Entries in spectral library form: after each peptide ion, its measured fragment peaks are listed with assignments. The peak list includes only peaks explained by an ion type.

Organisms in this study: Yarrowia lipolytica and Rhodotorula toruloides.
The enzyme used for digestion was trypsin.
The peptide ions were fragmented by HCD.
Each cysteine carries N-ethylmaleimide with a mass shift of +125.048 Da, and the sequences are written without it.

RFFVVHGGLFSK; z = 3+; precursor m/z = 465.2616
```text
649.3837/999 (b5);
608.3428/719 (y6);
110.0703/685 (imm(H));
450.7469/654 (b8++);
507.2890/635 (b9++);
550.3152/555 (b4);
373.2030/528 (y7++);
621.3886/459 (a5);
745.4053/358 (y7);
393.7238/353 (b6++);
129.1013/300 (y1-H2O);
120.0797/295 (imm(F));
234.1437/241 (y2);
147.1120/240 (y1);
615.3324/232 (b11-H2O++);
130.0854/215 (y1-NH3);
522.3179/200 (a4);
580.8240/191 (b10++);
422.2354/175 (b7++);
459.2600/156 (parent-H2O+++);
624.3389/106 (b11++);
365.1943/85 (HGGL internal);
216.1341/78 (y2-H2O);
786.4461/75 (b6);
228.1333/73 (GGL internal);
381.2122/73 (y3);
459.5868/58 (parent-NH3+++);
171.1125/55 (GL internal);
195.0865/48 (HG internal)
```
Confidence in the match: 0.99